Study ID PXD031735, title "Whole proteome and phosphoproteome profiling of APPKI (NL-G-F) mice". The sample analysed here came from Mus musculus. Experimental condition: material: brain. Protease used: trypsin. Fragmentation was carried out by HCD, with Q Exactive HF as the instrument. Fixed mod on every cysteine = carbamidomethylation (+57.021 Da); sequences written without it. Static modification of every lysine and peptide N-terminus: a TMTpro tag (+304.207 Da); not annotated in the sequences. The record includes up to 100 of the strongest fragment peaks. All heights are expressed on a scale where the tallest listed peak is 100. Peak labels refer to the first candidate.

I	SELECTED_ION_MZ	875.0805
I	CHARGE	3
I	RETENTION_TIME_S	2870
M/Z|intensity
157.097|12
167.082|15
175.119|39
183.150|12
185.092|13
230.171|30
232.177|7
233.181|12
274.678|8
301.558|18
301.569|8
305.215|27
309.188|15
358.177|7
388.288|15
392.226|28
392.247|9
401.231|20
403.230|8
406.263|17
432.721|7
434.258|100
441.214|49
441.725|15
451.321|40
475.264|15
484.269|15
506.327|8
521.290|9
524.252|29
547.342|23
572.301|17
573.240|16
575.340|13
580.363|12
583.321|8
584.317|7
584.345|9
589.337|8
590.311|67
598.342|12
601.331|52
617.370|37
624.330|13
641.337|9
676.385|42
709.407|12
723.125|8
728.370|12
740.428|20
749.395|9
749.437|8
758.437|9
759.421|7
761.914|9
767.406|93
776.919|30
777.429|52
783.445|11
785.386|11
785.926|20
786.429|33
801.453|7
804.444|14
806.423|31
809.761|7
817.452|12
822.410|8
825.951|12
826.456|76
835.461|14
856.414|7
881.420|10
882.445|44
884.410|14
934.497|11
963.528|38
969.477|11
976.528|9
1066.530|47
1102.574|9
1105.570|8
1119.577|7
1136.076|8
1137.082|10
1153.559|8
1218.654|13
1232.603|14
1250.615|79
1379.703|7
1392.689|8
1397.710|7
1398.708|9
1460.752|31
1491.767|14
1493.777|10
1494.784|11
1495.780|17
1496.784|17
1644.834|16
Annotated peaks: y1 (175.119), y6 (584.317), y7 (641.337), y8 (728.370), y9 (785.386), y10 (882.445), y10++ (441.725), y11 (969.477), y12 (1066.530), y13 (1153.559), y14 (1250.615), y16 (1460.752), y18 (1644.834), b1 (392.247), b2++ (274.678), b3++ (358.177), y10-H2O++ (432.721), y14-H2O (1232.603), b3-H3PO4 (617.370), b3-H3PO4++ (309.188), b5-H3PO4 (881.420), b5-H3PO4++ (441.214), b7-H2O++ (573.240), b13-H3PO4++ (822.410), tag ion (305.215)
Proposed sequence: SRS[+79.9663]PS[+79.9663]PSPLPSPSPGSGPSAGPR (75%); alternatively SRS[+79.9663]PSPS[+79.9663]PLPSPSPGSGPSAGPR (20%)
The peaks do not settle the modification site.
Source protein: SH3 and multiple ankyrin repeat domains protein 3 (Shank3, Q4ACU6)